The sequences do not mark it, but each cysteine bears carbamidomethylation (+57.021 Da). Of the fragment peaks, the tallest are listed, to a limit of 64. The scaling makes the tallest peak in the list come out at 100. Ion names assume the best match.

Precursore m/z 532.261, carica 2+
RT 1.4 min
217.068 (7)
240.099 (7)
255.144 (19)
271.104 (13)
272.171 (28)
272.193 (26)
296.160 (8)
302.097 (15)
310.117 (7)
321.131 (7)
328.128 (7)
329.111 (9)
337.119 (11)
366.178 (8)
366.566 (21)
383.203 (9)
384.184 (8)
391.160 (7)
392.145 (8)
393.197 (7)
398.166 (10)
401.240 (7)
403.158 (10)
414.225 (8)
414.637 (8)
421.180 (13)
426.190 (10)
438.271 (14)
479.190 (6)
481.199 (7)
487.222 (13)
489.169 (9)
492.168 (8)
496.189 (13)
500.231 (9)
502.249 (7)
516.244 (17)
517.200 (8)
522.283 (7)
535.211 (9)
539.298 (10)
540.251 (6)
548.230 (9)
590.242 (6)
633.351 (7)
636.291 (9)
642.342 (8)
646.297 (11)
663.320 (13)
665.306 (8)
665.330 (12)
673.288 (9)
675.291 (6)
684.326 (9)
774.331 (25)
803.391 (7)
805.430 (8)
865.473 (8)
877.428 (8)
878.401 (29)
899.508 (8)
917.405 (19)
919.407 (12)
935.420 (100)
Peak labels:
272.171  y2 +PR
516.244  y4 +DE
878.401  y7 +SQF
935.420  y8 +G
663.320  b6
917.405  y8-18
255.144  b3-18
383.203  b4-18
384.184  b4-17
774.331  b7-18
391.160  int QFD
392.145  int FDE
Leading candidate: KGSQFDEPR
Est. probability: 99%
Alternative assignments: none
Mods: none
Bonds covered: 5 of 8
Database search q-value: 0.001
Stretches of unproven order: S3-F5, P8-R9

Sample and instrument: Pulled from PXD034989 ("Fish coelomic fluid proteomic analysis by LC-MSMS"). The digesting enzyme was trypsin. The peptides were measured on timsTOF Pro.